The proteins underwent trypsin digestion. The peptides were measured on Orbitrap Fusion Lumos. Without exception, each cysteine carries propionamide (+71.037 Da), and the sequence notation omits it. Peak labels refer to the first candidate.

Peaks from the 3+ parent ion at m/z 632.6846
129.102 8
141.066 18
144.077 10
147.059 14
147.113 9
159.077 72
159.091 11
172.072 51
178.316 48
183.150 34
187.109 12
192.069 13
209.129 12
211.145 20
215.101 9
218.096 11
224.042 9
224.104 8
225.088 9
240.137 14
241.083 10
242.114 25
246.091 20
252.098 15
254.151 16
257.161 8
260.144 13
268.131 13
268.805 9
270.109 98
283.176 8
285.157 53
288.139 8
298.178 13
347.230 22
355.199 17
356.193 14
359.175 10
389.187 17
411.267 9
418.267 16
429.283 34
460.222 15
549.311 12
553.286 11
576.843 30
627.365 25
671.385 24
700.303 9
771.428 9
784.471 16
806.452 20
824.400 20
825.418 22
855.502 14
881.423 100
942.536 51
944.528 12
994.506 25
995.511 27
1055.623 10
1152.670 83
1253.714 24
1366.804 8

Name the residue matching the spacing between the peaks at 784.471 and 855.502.
The match is alanine (A): gap 71.031, residue mass 71.037.

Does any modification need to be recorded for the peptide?
None to report.

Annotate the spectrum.
y11 1152.670
b3 285.157
y9 942.536
b2 172.072
y4 429.283
y11(2+) 576.843
y12(2+) 627.365
y12 1253.714
y6 671.385
y15(2+) 806.452
b8-NH3 824.400
internal CIT 389.187
y7 784.471
internal ACIT 460.222
y8 855.502
b4 356.193
internal PIS 298.178
b3-NH3 268.131
internal LAC 359.175
y10 1055.623
a2 144.077
y1 147.113
y1-H2O 129.102
internal PGK 283.176
a3 257.161
y13 1366.804

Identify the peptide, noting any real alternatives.
NGLACITPISALNQPGKK
Reliability: very strong, 99%

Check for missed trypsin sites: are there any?
The count is 1, after K17.

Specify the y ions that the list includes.
y1, y4, y6, y7, y8, y9, y10, y11, y12, y13 and y15.